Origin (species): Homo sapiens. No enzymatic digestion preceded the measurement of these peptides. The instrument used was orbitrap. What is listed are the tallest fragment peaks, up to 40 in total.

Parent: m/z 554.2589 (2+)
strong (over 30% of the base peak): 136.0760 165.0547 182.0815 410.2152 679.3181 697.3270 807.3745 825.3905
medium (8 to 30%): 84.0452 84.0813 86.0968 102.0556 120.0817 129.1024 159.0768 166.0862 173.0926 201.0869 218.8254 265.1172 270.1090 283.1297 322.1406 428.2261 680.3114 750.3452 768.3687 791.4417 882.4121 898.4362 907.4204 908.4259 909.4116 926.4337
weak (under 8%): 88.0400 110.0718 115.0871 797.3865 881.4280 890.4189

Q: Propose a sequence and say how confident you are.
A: EAARPGDAGTY
P(correct): 0.99

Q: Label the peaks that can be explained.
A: 84.0452 imm(E-H2O), 88.0400 imm(D), 102.0556 a1, 136.0760 imm(Y), 159.0768 int GT, 173.0926 a2, 182.0815 y1, 201.0869 b2, 265.1172 y2-H2O, 270.1090 int PGD, 283.1297 y2, 322.1406 y3-H2O, 410.2152 b4-H2O, 428.2261 b4, 679.3181 b7-H2O, 697.3270 b7, 768.3687 b8, 797.3865 a9, 807.3745 b9-H2O, 825.3905 b9, 898.4362 a10, 907.4204 y9, 908.4259 b10-H2O, 909.4116 b10-NH3, 926.4337 b10